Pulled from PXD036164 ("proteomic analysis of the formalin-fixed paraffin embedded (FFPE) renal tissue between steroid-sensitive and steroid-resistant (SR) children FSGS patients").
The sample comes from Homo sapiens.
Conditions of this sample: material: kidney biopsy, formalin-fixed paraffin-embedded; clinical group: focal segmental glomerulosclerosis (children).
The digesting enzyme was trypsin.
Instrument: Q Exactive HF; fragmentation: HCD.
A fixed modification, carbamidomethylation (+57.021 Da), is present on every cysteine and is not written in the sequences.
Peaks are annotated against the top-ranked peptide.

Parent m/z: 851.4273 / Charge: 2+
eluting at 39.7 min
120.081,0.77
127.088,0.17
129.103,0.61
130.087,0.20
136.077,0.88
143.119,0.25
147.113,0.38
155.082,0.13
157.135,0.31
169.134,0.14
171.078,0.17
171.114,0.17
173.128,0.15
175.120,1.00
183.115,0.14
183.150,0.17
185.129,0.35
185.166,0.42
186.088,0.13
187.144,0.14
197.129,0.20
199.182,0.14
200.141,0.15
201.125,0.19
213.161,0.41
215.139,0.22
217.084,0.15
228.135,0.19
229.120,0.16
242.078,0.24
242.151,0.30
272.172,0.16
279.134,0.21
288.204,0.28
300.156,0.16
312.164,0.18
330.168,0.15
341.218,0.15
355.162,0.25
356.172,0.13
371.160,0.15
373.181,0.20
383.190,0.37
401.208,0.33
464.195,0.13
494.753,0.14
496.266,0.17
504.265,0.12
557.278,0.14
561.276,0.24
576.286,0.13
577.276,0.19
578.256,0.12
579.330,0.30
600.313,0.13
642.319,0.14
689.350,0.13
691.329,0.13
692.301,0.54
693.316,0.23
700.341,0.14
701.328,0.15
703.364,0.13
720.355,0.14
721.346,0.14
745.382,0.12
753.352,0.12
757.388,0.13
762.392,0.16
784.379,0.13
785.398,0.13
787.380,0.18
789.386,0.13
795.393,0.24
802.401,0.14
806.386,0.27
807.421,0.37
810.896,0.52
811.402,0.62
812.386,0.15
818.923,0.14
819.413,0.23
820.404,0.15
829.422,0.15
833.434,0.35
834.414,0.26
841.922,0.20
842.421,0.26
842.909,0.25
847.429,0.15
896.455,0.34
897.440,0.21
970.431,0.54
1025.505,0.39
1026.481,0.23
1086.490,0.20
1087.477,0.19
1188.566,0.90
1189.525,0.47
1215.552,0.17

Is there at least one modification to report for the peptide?
Yes, report deamidation on Q7.

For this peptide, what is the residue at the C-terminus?
R (arginine).

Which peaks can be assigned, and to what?
y_1 = 175.120, y_2 = 288.204, y_5 = 579.330, y_7 = 795.393, y_8 = 896.455, y_9 = 1025.505, y_10 = 1188.566, b_2 = 185.129, b_3 = 300.156, b_4 = 401.208, b_7 = 806.386, y_11-H2O 2+ = 642.319, b_4-H2O = 383.190, a_2 = 157.135, precursor-H2O 2+ = 842.421, precursor-NH3 2+ = 842.909, int. IDT = 330.168, Imm-F = 120.081, Imm-Y = 136.077

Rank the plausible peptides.
AIDTIYQ(deam)TTDFSGIR
How sure: 0.98

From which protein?
Disintegrin and metalloproteinase domain-containing protein 10 (ADAM10, O14672), residues 252 to 266.

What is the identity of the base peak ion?
m/z 175.120 is due to y_1, that is, the last residue (R), charge 1+.